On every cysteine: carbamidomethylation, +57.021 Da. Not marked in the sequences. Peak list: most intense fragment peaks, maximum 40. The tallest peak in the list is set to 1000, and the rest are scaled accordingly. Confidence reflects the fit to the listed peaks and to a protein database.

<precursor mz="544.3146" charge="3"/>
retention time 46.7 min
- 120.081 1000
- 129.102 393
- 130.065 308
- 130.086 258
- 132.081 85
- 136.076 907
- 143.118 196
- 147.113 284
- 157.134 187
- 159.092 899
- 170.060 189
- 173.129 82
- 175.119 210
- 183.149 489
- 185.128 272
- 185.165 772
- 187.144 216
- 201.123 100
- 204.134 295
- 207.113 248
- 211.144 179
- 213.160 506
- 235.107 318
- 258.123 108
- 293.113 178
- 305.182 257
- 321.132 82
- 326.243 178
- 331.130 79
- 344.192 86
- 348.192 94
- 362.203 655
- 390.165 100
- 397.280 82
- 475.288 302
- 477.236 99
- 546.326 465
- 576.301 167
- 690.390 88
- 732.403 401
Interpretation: LVIAYEPIWAIGTGK
Reliability: almost certain
PTMs: none
Chemical formula: C79H123N17O20
Precursor neutral mass: 1629.922 Da
Interpreted peaks:
- y1-H2O, 129.102
- y1-NH3, 130.086
- Imm-Y, 136.076
- y1, 147.113
- internal IA-CO, 157.134
- Imm-W, 159.092
- internal PI-CO, 183.149
- internal IA, 185.128
- a2, 185.165
- y2, 204.134
- internal AY-CO, 207.113
- internal PI, 211.144
- b2, 213.160
- internal AY, 235.107
- internal WA, 258.123
- internal YE, 293.113
- y3, 305.182
- b3, 326.243
- y4-H2O, 344.192
- internal IAY, 348.192
- y4, 362.203
- internal YEP, 390.165
- b4, 397.280
- y5, 475.288
- internal IAYE, 477.236
- y6, 546.326
- y7, 732.403

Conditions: Cleaved with trypsin. The peptide ions were fragmented by HCD; the mass spectrometer was Q Exactive.